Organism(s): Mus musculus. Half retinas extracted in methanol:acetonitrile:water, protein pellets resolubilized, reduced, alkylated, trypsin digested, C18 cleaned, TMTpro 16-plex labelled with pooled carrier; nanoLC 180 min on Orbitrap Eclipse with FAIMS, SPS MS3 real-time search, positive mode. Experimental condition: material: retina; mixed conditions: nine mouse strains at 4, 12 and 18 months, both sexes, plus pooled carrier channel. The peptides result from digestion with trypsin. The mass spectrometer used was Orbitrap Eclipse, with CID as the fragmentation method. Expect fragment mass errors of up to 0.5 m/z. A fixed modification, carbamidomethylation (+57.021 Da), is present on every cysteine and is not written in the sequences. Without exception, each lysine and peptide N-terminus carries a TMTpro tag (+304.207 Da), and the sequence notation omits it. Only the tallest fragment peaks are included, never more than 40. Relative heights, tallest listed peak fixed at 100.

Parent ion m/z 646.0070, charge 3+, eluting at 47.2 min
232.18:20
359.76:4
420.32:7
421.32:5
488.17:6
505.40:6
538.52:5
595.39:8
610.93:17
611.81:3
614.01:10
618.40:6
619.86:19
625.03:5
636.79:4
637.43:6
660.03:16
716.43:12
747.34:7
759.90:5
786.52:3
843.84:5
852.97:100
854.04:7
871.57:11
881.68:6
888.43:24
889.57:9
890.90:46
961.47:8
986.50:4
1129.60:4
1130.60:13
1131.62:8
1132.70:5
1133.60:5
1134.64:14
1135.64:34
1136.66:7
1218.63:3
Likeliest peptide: RQEGAETLELSADGR
ID confidence: 0.99
Modifications: only the fixed ones; Share of listed intensity explained: 42%; Neutral mass: 1934.999 Da; Order taken from the database: R1-E3, G4-E6, T7-L8, A12-D13
Assignments: 232.18 y2, 359.76 b3^2, 505.40 y5, 595.39 b8^2, 618.40 y6, 660.03 b9^2, 716.43 b10^2, 747.34 y7, 759.90 b11^2, 786.52 b12-H2O^2, 852.97 b13^2, 881.68 b14^2, 961.47 y9, 1218.63 y12